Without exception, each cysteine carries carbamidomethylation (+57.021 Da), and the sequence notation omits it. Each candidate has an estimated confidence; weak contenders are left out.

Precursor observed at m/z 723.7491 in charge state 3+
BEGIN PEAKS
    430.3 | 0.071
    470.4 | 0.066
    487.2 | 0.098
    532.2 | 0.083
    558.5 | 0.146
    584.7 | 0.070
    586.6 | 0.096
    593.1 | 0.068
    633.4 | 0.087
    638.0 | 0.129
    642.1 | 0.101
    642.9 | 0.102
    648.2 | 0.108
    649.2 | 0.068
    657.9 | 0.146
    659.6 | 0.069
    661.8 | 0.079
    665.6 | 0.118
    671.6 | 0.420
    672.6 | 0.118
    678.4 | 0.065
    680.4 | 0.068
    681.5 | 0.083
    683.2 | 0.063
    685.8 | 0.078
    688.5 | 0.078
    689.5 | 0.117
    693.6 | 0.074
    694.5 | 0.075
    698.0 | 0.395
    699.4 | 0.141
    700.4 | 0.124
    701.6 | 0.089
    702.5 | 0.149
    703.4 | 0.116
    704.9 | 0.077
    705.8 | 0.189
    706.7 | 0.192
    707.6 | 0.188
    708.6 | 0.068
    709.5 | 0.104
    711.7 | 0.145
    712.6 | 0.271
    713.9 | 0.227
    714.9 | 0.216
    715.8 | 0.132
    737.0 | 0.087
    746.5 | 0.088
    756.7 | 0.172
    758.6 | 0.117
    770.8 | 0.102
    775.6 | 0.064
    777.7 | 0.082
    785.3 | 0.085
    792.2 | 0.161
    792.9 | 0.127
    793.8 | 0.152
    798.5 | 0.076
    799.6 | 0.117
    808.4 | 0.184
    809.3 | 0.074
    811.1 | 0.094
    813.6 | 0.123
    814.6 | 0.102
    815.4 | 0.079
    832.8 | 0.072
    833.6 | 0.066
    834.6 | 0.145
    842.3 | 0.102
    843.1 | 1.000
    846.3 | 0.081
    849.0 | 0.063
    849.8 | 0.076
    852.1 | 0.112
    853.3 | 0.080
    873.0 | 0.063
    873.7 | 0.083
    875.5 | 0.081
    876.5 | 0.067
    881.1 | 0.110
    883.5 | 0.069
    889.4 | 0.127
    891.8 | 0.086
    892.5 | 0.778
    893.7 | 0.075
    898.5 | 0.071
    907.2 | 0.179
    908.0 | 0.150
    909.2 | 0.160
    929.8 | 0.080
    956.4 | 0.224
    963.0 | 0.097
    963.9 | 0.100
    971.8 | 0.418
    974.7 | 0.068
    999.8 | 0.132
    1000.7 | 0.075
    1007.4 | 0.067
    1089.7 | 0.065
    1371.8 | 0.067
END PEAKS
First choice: (+42.01)-SLS(+79.97)AIYLEKLKTISLVIR 50%; (+42.01)-S(+79.97)LSAIYLEKLKTISLVIR 25%; (+42.01)-SLSAIY(+79.97)LEKLKTISLVIR 10%; (+42.01)-SLSAIYLEKLKT(+79.97)ISLVIR 5%
Protein: Plectin (Plec, Q9QXS1); Protein's organism: Mus musculus
Annotated peaks for the leading candidate:
- y8, 929.8
- y16++, 963.9
- b13++, 792.2
- y12-H2O++, 698.0
- y17-H3PO4++, 971.8
- b12-H3PO4, 1371.8
- b15-H3PO4++, 843.1

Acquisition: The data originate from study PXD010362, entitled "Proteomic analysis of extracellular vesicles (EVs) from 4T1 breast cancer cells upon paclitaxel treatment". Material from Mus musculus was analysed. The sample: strain: 4T1; material: extracellular vesicles; treatment: paclitaxel; time: 72 h; medium: EV-depleted medium with 5% FBS. Data acquired on LTQ Orbitrap Elite. MS2 resolution: low (0.5 m/z tolerance).